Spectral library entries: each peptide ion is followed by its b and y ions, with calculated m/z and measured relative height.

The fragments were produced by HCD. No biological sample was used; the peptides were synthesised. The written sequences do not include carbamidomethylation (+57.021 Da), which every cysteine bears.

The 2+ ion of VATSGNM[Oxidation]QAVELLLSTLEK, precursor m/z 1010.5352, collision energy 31
147.113	160	y1
272.160	274	b3
276.155	246	y2
359.193	95	b4
389.239	252	y3
490.287	346	y4
530.257	67	b6
577.319	999	y5
677.292	119	b7
690.403	688	y6
745.910	65	y13++
803.487	484	y7
831.443	114	y15++
874.959	125	y16++
876.388	99	b9
916.571	405	y8
975.456	52	b10
1045.614	853	y9
1144.682	722	y10
1215.719	640	y11
1343.778	335	y12
1490.813	110	y13
1604.856	67	y14
1661.878	119	y15
1748.910	84	y16

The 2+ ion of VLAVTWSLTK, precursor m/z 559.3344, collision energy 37
147.113	151	y1
213.160	999	b2
248.160	353	y2
284.197	378	b3
361.245	246	y3
448.277	441	y4
634.356	250	y5
735.404	478	y6
834.472	227	y7
905.509	553	y8
1018.593	77	y9

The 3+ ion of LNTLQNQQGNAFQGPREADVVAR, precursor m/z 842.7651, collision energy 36
175.119	417	y1
228.134	584	b2
246.156	74	y2
329.182	650	b3
345.224	57	y3
444.293	864	y4
506.780	70	y9++
535.291	168	y10++
559.320	45	y5
570.325	49	b5
599.320	86	y11++
630.357	121	y6
672.855	193	y12++
708.373	194	y13++
759.400	63	y7
765.395	116	y14++
793.905	861	y15++
857.935	563	y16++
921.964	472	y17++
978.985	999	y18++
984.488	72	b18++
1043.015	654	y19++
1091.535	59	b20++
1099.557	157	y20++
1150.081	121	y21++

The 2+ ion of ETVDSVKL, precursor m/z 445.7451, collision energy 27
132.102	636	y1
231.098	113	b2
260.197	539	y2
330.700	85	y6++
359.265	98	y3
446.297	444	y4
561.324	999	y5
660.393	411	y6
761.440	89	y7

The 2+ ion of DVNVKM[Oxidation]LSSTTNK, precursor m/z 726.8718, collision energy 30
147.113	161	y1
215.103	321	b2
261.156	298	y2
329.146	999	b3
362.203	139	y3
428.214	385	b4
463.251	100	y4
513.268	202	y9++
550.283	145	y5
556.309	60	b5
562.803	179	y10++
619.824	709	y11++
637.315	322	y6
669.358	330	y12++
703.344	112	b6
750.399	275	y7
816.428	142	b7
897.435	534	y8
903.460	71	b8
990.492	27	b9
1025.530	553	y9
1124.598	138	y10
1238.641	78	y11
1306.631	24	b12

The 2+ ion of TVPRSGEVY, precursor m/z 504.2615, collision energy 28
182.081	218	y1
201.123	205	b2
281.150	28	y2
299.669	12	b6++
364.190	4	b7++
404.203	152	y7++
453.738	2	y8++
454.277	3	b4
541.309	2	b5
598.331	15	b6
710.347	9	y6
727.373	119	b7
807.400	999	y7
826.442	157	b8
906.468	3	y8

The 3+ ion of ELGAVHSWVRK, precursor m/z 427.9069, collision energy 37
147.113	118	y1
243.134	11	b2
303.214	54	y2
304.164	11	b6++
338.200	21	y5++
402.282	87	y3
406.730	501	y6++
491.783	22	y8++
520.293	207	y9++
588.362	269	y4
675.394	999	y5
812.453	407	y6
911.521	43	y7

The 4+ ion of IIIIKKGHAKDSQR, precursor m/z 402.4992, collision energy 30
175.119	77	y1
227.175	284	b2
300.155	6	y8+++
303.178	12	y2
317.169	28	y5++
340.259	13	b3
342.853	5	y9+++
352.688	62	y6++
355.270	4	b6++
385.551	112	y10+++
390.210	189	y3
421.217	69	y7++
423.246	312	y11+++
449.728	198	y8++
460.941	694	y12+++
498.635	379	y13+++
505.237	180	y4
513.776	523	y9++
577.823	999	y10++
633.331	109	y5
634.365	744	y11++
690.907	98	y12++
704.369	102	y6
841.427	28	y7
898.449	95	y8
1026.544	25	y9

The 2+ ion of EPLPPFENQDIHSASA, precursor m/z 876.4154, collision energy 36
177.087	325	y2
227.103	693	b2
335.156	42	y4
340.187	173	b3
437.239	181	b4
472.215	999	y5
536.239	30	y10++
609.773	417	y11++
658.299	140	y12++
700.326	115	y7
706.826	419	y13++
942.428	630	y9
1071.470	124	y10
1167.532	34	b10
1218.539	190	y11
1315.591	333	y12
1412.644	450	y13

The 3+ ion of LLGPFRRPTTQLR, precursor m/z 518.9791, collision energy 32
175.119	999	y1
227.175	291	b2
284.197	67	b3
420.764	758	b7++
436.259	146	y7++
514.310	105	y8++
634.367	570	b11++
664.881	621	y11++
690.909	287	b12++
715.410	668	y6
721.423	218	y12++

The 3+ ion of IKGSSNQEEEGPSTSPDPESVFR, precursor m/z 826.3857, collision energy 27
175.119	27	y1
242.186	39	b2
322.187	33	y2
367.695	142	y6++
386.240	11	b4
421.256	13	y3
425.209	12	y7++
473.735	325	y8++
487.233	17	b9++
508.288	72	y4
517.251	120	y9++
567.775	9	y10++
580.265	22	b11++
587.315	30	b6
628.791	37	b12++
637.330	23	y5
659.817	162	y12++
672.307	42	b13++
688.328	123	y13++
715.373	51	b7
722.831	20	b14++
734.383	697	y6
752.849	18	y14++
766.347	56	b15++
844.416	56	b8
849.410	93	y7
872.387	12	b17++
946.463	999	y8
973.458	82	b9
1033.495	313	y9
1046.459	19	y19++
1102.501	152	b10
1134.543	141	y10
1159.523	184	b11
1221.575	53	y11
1318.627	34	y12
1343.607	46	b13
1375.649	35	y13
1444.655	20	b14
1531.687	67	b15

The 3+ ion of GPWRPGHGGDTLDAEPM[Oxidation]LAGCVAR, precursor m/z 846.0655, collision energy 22
155.081	2	b2
175.119	4	y1
246.156	2	y2
345.224	3	y3
495.747	105	y9++
497.262	8	b4
505.255	2	y4
509.236	6	b10++
559.760	6	b11++
560.268	5	y10++
562.277	15	y5
595.786	2	y11++
616.302	16	b12++
633.314	11	y6
673.815	31	b13++
709.334	28	b14++
709.842	19	y13++
746.398	9	y7
760.366	14	y14++
773.855	153	b15++
788.395	4	b7
822.382	6	b16++
846.390	999	y16++
893.433	4	y8
895.899	6	b17++
952.441	6	b18++
987.960	8	b19++
990.486	72	y9
1016.471	2	b20++
1017.465	3	b10
1020.467	5	y20++
1119.529	7	y10
1190.566	8	y11
1191.557	6	y22++
1305.593	8	y12
1346.624	3	b13
1417.661	4	b14
1519.724	3	y14
1546.703	23	b15

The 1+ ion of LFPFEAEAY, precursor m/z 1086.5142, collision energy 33
182.081	289	y1
253.118	349	y2
261.160	999	b2
358.213	377	b3
382.161	101	y3
453.198	80	y4
505.281	119	b4
582.241	100	y5
634.324	204	b5
705.361	228	b6
729.309	45	y6
826.362	738	y7
834.403	110	b7
905.440	48	b8
973.430	78	y8

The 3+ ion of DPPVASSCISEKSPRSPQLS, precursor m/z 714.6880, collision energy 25
106.050	40	y1
213.087	268	b2
219.134	46	y2
310.140	94	b3
409.208	70	b4
480.245	31	b5
531.277	16	y5
564.804	13	y10++
567.277	17	b6
636.300	12	b12++
679.816	19	b13++
744.877	16	y13++
784.431	51	y7
788.393	45	y14++
831.909	132	y15++
867.428	328	y16++
871.463	52	y8
916.962	128	y17++
962.465	64	b18++
965.489	999	y18++
999.558	15	y9